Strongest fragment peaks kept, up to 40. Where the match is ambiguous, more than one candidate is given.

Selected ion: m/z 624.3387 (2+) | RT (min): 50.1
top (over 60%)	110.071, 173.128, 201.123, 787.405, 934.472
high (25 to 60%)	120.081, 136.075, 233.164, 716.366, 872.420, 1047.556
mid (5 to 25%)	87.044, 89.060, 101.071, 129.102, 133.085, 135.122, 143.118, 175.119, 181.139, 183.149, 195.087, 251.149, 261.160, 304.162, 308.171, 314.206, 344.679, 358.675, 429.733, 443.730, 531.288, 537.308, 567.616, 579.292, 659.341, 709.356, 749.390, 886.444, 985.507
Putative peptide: TVLFAGQNIER 0.99
Modified residues: none
Calculated monoisotopic mass: 1246.6670 Da
Matched intensity: 65%
Bond coverage: 8 of 10
Protein's organism: Homo sapiens
Order not fixed by the main ion series: T1-V2, N8-I9
Peak identities: imm(Q) (101.071), imm(F) (120.081), a2 (173.128), y1 (175.119), b2 (201.123), internal LF-CO (233.164), internal LF (261.160), y2 (304.162), b3 (314.206), y4 (531.288), y5 (659.341), y6 (716.366), y7 (787.405), y8 (934.472), y9 (1047.556)

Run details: Sample: Homo sapiens. Sample conditions: strain: HCA2-hTert; material: primary fibroblasts; genotype: ATG7 knockout; treatment: heavy SILAC labeling (13C6 Arg, 13C6 Lys); time: 4 days of labeling; medium: SILAC MEM with 15% dialyzed FBS; setting: confluent quiescent culture. The data were collected using HCD fragmentation.